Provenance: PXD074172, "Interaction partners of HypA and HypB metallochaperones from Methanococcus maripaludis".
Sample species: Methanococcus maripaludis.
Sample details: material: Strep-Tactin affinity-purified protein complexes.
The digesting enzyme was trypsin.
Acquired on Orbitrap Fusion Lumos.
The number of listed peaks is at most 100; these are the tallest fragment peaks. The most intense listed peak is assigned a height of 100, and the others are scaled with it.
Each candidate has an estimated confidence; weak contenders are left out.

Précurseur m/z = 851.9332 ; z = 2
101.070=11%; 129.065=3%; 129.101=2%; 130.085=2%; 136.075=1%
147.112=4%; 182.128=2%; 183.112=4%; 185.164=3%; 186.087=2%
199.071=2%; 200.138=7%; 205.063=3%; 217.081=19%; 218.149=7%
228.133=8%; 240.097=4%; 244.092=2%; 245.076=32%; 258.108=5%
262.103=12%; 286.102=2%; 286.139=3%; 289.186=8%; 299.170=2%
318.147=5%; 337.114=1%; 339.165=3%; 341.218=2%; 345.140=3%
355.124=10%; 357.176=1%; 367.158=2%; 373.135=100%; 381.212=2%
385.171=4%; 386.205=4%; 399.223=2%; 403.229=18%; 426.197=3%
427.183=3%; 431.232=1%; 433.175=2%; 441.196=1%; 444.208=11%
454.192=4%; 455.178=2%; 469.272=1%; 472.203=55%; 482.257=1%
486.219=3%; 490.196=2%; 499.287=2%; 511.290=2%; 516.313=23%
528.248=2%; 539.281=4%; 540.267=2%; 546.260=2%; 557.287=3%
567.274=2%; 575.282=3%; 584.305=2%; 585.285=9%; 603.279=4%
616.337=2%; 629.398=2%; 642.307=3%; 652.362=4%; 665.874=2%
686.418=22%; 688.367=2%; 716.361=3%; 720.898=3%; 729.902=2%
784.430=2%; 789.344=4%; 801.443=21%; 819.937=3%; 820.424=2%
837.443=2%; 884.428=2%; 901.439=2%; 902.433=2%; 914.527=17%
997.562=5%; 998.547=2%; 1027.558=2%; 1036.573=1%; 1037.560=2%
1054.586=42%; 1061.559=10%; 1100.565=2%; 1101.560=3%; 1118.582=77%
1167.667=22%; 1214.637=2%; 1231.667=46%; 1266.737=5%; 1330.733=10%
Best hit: DEQVIGM(ox)IDGILNAAK (near certain)
Modifications: oxidation on M7; Formula: C72H123N19O26S; Share of listed intensity explained: 87%; Species: Methanococcus maripaludis; Residues whose order the peaks leave open: D1-E2
Ion assignments: 101.070 [immonium Q], 129.101 [y1-H2O], 130.085 [y1-NH3], 147.112 [y1], 186.087 [int. NA], 200.138 [y2-H2O], 205.063 [int. GM(ox)], 217.081 [a2], 218.149 [y2], 228.133 [int. QV], 240.097 [int. EQ-H2O], 245.076 [b2], 258.108 [int. EQ], 286.139 [int. IDG], 289.186 [y3], 299.170 [int. LNA], 318.147 [int. IGM(ox)], 339.165 [int. EQV-H2O], 341.218 [int. QVI], 345.140 [a3], 355.124 [b3-H2O], 357.176 [int. EQV], 373.135 [b3], 386.205 [y4-NH3], 399.223 [int. IDGI], 403.229 [y4], 431.232 [int. IGM(ox)I], 433.175 [int. GM(ox)ID], 444.208 [a4], 454.192 [b4-H2O], 455.178 [b4-NH3], 472.203 [b4], 499.287 [y5-NH3], 516.313 [y5], 557.287 [a5], 567.274 [b5-H2O], 585.285 [b5], 616.337 [y12++], 629.398 [y6], 642.307 [b6], 665.874 [y13++], 686.418 [y7], 720.898 [y14-H2O++], 729.902 [y14++], 789.344 [b7], 801.443 [y8], 819.937 [precursor-CH4SO++], 902.433 [b8], 914.527 [y9], 997.562 [y10-CH4SO], 1054.586 [y11-CH4SO], 1061.559 [y10], 1100.565 [y11-H2O], 1101.560 [y11-NH3], 1118.582 [y11], 1167.667 [y12-CH4SO], 1214.637 [y12-NH3], 1231.667 [y12], 1266.737 [y13-CH4SO], 1330.733 [y13]